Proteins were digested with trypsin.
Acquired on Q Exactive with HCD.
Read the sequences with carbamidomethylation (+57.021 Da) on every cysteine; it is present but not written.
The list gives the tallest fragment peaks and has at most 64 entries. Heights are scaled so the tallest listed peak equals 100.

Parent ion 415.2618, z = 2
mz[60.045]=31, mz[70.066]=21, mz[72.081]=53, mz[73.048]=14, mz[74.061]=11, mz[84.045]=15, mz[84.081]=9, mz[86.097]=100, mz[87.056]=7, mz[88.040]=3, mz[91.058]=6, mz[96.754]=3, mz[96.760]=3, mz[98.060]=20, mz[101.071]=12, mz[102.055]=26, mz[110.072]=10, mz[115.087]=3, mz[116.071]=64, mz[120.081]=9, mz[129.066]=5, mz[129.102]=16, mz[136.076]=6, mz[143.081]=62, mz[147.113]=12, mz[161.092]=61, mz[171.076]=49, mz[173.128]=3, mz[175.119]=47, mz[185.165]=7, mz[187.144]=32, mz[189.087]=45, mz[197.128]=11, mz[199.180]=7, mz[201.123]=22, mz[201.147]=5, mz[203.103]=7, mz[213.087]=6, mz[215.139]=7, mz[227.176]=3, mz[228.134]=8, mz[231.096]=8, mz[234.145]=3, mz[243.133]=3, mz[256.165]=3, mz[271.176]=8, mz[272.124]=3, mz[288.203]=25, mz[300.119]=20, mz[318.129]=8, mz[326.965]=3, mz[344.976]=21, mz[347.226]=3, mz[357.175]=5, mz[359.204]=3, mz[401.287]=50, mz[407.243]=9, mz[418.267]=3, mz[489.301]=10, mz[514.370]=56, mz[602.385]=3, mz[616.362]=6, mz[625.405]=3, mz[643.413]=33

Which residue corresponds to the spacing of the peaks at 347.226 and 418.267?
They sit 71.041 apart, and that matches alanine (A) (residue mass 71.037).

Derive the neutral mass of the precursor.
Subtract 1.00728 from the m/z and multiply the result by 2: 828.509 Da.

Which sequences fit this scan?
AGVIAALSK
Estimated probability: 99%
Runners-up: n/a

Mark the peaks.
m/z 147.113: y1 +K
m/z 234.145: y2 +S
m/z 347.226: y3 +L
m/z 418.267: y4 +A
m/z 489.301: y5 +A
m/z 602.385: y6 +I
m/z 129.066: b2 +AG
m/z 228.134: b3 +V
m/z 129.102: y1-H2O
m/z 201.123: y4-NH3²⁺
m/z 101.071: a2
m/z 256.165: int(IAA)
m/z 60.045: immonium S
m/z 72.081: immonium V
m/z 84.081: immonium K-NH3
m/z 86.097: immonium L/I

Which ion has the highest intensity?
At m/z 86.097 the ion is immonium L/I, which denotes the immonium ion of leucine or isoleucine.

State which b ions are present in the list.
b2 and b3.

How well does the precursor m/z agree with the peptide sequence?
Calculation gives m/z 415.2607, hence an error of +2.6 ppm.

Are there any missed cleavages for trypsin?
Zero missed sites.